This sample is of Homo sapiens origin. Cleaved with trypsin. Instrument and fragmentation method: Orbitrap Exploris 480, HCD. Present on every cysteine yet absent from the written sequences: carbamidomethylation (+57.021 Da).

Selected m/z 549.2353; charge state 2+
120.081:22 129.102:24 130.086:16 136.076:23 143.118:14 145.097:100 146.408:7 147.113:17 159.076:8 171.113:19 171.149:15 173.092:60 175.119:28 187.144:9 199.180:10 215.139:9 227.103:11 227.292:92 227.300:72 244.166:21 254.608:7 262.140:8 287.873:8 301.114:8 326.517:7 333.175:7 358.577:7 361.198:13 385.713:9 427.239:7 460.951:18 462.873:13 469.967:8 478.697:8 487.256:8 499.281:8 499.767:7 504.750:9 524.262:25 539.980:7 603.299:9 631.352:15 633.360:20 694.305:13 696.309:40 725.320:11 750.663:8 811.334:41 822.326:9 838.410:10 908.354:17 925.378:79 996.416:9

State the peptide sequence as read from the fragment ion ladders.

Given a precursor m/z of 549.2353 and a charge of 2+, the neutral mass equals 1096.456 Da.

Reading from the C-terminal end, the y series starts at water plus a proton (19.018):
y1 175.119: +156.101 = R
y2 361.198: +186.079 = W
y3 524.262: +163.064 = Y
y5 696.309: +172.047 = maybe D + G; order not shown
y6 811.334: +115.025 = D
y7 925.378: +114.044 = N
y8 996.416: +71.038 = A
Final y -> MH+: 101.05 = T

Combined: TAND[172.047 Da]YWR. These steps give only the mass of each gap.

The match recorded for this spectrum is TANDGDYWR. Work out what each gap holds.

172.047: GD, 172.048 by calculation
Whole peptide: calculated 1096.457 Da, measured 1096.456.

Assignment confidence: 0.99
Matched peaks:
136.076 → Y immonium
145.097 → a2
173.092 → b2
175.119 → y1
301.114 → AND internal
361.198 → y2
524.262 → y3
696.309 → y5
811.334 → y6
908.354 → y7-NH3
925.378 → y7
996.416 → y8